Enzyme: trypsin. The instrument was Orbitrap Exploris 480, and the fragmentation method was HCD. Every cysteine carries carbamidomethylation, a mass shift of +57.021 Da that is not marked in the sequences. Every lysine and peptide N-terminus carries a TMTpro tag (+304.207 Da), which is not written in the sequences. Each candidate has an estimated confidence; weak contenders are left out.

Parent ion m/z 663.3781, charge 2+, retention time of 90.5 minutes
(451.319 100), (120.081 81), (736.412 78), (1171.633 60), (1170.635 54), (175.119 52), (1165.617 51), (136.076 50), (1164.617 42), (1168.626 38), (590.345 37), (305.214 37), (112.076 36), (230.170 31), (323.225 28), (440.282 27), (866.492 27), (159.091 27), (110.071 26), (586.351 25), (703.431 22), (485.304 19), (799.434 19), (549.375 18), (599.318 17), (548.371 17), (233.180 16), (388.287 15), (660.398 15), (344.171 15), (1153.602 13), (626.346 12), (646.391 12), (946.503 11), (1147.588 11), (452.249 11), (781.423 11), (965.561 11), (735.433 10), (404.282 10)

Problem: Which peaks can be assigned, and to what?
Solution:
136.08 imm Y
159.09 imm W
175.12 y1
305.21 intact tag
344.17 y2-17
590.35 b3
703.43 b4
736.41 y5
866.49 b5
965.56 b6

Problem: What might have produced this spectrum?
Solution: GLDIYVWR (confidence 99%)

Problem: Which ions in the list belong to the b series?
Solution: b3, b4, b5 and b6.

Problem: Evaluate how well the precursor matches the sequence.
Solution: The mass error is -3.6 ppm, as the calculated m/z is 663.3805.